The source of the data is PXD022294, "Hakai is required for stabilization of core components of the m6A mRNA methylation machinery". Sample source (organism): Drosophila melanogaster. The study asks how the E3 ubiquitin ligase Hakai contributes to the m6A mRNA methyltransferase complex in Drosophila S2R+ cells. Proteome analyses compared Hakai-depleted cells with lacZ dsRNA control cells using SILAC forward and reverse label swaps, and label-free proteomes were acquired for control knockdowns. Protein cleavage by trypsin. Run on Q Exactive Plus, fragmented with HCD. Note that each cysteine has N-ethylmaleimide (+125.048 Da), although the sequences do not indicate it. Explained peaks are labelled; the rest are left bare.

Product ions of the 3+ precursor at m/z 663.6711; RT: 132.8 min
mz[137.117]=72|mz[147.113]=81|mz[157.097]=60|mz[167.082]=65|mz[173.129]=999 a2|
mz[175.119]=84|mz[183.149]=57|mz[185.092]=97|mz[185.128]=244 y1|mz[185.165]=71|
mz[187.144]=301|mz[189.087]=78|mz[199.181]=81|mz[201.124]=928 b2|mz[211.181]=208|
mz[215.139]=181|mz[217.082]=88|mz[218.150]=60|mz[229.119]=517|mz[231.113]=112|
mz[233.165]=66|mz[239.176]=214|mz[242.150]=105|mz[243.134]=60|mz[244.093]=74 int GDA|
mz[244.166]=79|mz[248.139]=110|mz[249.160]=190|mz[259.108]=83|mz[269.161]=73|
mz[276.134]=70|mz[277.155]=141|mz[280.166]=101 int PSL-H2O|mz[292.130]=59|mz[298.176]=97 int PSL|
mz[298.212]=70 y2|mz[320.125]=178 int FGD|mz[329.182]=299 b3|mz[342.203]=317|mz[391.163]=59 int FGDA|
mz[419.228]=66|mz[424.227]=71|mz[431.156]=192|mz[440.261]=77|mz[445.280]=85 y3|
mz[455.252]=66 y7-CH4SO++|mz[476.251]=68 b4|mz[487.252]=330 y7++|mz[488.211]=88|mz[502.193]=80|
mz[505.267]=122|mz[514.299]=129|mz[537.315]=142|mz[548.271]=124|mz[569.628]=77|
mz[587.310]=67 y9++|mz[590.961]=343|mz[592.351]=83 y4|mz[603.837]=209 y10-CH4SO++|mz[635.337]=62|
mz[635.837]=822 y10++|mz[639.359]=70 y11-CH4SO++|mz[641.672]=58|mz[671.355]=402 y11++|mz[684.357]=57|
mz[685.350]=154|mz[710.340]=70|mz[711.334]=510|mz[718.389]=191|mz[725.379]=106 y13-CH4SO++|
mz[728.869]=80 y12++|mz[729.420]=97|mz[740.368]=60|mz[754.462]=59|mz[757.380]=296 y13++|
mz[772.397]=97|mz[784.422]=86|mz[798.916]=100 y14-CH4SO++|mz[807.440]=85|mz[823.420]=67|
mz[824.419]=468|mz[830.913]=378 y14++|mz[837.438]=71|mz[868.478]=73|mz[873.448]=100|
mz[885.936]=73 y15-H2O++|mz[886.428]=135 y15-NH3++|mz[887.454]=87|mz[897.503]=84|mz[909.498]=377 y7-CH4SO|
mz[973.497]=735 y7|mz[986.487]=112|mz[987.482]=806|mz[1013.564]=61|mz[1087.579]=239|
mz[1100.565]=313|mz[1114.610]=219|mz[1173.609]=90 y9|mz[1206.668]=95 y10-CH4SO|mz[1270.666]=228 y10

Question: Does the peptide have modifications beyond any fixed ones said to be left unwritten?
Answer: Yes. Modification list: oxidation on M12 and a heavy SILAC label on R17.

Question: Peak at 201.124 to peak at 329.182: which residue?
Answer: Gap 128.058: glutamine (Q), residue mass 128.059.

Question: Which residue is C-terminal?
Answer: That is arginine (R).

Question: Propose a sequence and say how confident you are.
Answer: SLQFGDAPSLPM[Oxidation]HFFLR[Label:13C(6)15N(4)] 99%

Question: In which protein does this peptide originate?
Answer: Abnormal oocyte (ao, Q9VKM4), residues 393 to 409.

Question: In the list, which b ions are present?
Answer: b2, b3 and b4.

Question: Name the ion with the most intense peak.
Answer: The ion a2 accounts for m/z 173.129: the first 2 residues (SL), charge 1+, minus CO.